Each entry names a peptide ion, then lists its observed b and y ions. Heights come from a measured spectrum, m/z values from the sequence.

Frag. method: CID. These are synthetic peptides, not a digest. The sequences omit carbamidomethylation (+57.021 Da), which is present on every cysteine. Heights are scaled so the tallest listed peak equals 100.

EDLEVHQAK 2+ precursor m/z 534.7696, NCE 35
218.150 7 y2
245.077 13 b2
346.208 27 y3
358.161 7 b3
412.735 100 y7²⁺
470.248 27 y8²⁺
483.267 100 y4
487.203 13 b4
582.336 73 y5
586.272 7 b5
711.378 47 y6
723.331 13 b6
824.462 20 y7
851.389 7 b7
922.427 13 b8

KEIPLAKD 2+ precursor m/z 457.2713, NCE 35
258.145 9 b2
262.140 21 y2
328.703 2 y6²⁺
333.177 13 y3
371.229 55 b3
390.753 9 b7²⁺
393.224 4 y7²⁺
446.261 9 y4
468.282 2 b4
543.314 100 y5
581.366 21 b5
652.403 83 b6
656.398 40 y6
780.498 6 b7
785.440 53 y7

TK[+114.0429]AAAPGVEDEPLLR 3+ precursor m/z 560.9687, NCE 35
175.119 8 y1
249.674 10 y4²⁺
288.203 7 y2
314.195 1 y5²⁺
327.682 6 b6²⁺
344.193 7 b2
356.193 7 b7²⁺
371.708 3 y6²⁺
401.287 4 y3
405.727 46 b8²⁺
415.230 4 b3
436.230 19 y7²⁺
470.248 49 b9²⁺
486.267 21 b4
498.340 100 y4
514.275 2 y9²⁺
527.762 27 b10²⁺
592.283 47 b11²⁺
598.320 7 y11²⁺
627.382 31 y5
640.810 2 b12²⁺
654.357 3 b6
669.357 5 y13²⁺
697.352 6 b13²⁺
711.378 26 b7
742.409 51 y6
753.894 11 b14²⁺
810.447 29 b8
871.452 36 y7
939.489 4 b9
1027.542 3 y9
1054.516 1 b10
1183.559 3 b11

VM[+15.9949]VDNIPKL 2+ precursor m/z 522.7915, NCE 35
247.111 21 b2
260.197 8 y2
346.180 6 b3
357.250 100 y3
457.244 4 b8²⁺
461.206 7 b4
470.334 5 y4
473.257 9 y8²⁺
575.249 4 b5
584.377 9 y5
688.333 68 b6
699.404 18 y6
785.386 6 b7
798.472 73 y7
945.507 4 y8

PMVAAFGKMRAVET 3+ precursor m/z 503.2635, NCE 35
229.101 8 b2
328.169 3 b3
399.206 2 b4
401.718 3 b8²⁺
417.729 3 y7²⁺
419.214 2 y4
446.239 7 y8²⁺
467.238 3 b9²⁺
470.243 6 b5
519.774 3 y9²⁺
545.288 2 b10²⁺
555.292 4 y10²⁺
575.315 3 y5
580.807 9 b11²⁺
590.811 21 y11²⁺
617.312 4 b6
630.341 11 b12²⁺
640.345 100 y12²⁺
674.333 1 b7
694.862 18 b13²⁺
705.865 27 y13²⁺
706.355 38 y6
834.450 1 y7
891.472 2 y8

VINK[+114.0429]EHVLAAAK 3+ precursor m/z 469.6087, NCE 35
213.160 7 b2
418.225 1 b6²⁺
419.743 2 y8²⁺
540.812 5 y9²⁺
569.341 2 b4
572.377 2 y6
597.833 100 y10²⁺
630.857 1 b11²⁺
654.375 15 y11²⁺

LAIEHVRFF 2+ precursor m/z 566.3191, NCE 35
166.086 3 y1
185.128 9 b2
298.213 9 b3
313.155 15 y2
353.195 23 y5²⁺
410.245 23 b7²⁺
417.716 15 y6²⁺
427.255 13 b4
469.256 100 y3
474.259 100 y7²⁺
483.780 70 b8²⁺
509.777 37 y8²⁺
663.382 22 b6
705.383 56 y5
819.484 16 b7
834.426 43 y6
947.510 16 y7
966.552 10 b8
1018.547 3 y8